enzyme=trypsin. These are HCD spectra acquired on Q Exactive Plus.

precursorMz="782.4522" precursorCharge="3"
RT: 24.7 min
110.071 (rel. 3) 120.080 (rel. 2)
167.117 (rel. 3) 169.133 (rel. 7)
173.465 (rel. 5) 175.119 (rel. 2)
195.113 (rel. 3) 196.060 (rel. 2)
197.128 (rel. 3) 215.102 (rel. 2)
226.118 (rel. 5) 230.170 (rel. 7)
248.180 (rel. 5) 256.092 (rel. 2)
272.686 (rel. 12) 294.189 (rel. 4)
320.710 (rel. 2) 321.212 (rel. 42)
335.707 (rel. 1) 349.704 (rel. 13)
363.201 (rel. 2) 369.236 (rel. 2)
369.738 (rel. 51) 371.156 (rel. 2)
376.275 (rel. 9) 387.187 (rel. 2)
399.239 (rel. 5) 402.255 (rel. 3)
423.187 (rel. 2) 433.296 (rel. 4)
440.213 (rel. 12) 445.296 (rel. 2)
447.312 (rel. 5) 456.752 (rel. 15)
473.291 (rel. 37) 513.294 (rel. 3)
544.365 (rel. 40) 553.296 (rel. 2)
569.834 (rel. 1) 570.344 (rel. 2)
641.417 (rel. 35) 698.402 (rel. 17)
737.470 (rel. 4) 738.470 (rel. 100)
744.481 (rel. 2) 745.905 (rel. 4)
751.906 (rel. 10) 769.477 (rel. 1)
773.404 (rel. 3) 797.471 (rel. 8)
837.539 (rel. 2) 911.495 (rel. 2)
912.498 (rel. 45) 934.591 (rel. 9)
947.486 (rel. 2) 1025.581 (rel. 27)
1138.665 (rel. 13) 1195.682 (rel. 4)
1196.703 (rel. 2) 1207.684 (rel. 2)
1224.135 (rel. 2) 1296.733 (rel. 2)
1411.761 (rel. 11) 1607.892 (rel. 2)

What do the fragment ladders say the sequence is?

Precursor (3+) at m/z 782.4522: neutral mass 2344.335 Da.

y ions: C-terminus first, starting mass water plus a proton (19.018):
y1 376.275: +357.257 = K(+229.16)
y2 447.312: +71.037 = A
y3 544.365: +97.053 = P
y4 641.417: +97.052 = P
y5 738.470: +97.053 = P
y6 837.539: +99.069 = V
y7 934.591: +97.052 = P
y? 1207.684: +273.093 = a gap that could be S + W
Gap between the last y ion and the whole peptide (MH+): 1137.66 = a gap of unknown composition

In the b series, reading runs from the N-terminus and begins at a proton (1.007):
b2 402.255: +401.248 = a gap that could be A + T, after taking off the terminal +229.16
b3 473.291: +71.036 = A
b4 570.344: +97.053 = P
b5 698.402: +128.058 = Q
b6 797.471: +99.069 = V
b7 912.498: +115.027 = D
b8 1025.581: +113.083 = L/I
b9 1138.665: +113.084 = L/I
b10 1195.682: +57.017 = G
b11 1296.733: +101.051 = T
b12 1411.761: +115.028 = D
b14 1607.892: +196.131 = a gap that could be P + V

From these steps alone: {401.248}APQVDLLGTDPVPPPAK[TMT6plex]. L is written for L/I.

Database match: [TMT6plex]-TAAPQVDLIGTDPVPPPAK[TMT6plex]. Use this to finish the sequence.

[TMT6plex]-TA weighs 401.248, for the gap of 401.248.
The whole peptide comes to 2344.341 Da, against 2344.335 measured.

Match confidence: 99%
Fragment annotation:
int. PP-CO	167.12
int. PV-CO	169.13
int. PP	195.11
int. PV	197.13
int. VD	215.10
int. PQ	226.12
cleaved tag	230.17
y3++	272.69
y4++	321.21
int. PPPA	363.20
y5++	369.74
int. GTDP	371.16
y1+	376.28
int. IGTD	387.19
b2+	402.26
int. PQVD	440.21
a3+	445.30
y2+	447.31
b3+	473.29
y3+	544.37
int. PQVDL	553.30
b4+	570.34
y4+	641.42
b5+	698.40
y5+	738.47
a6+	769.48
b6+	797.47
y6+	837.54
b7+	912.50
y7+	934.59
b8+	1025.58
b9+	1138.67
b10+	1195.68
y10+	1207.68
b11+	1296.73
b12+	1411.76
b14+	1607.89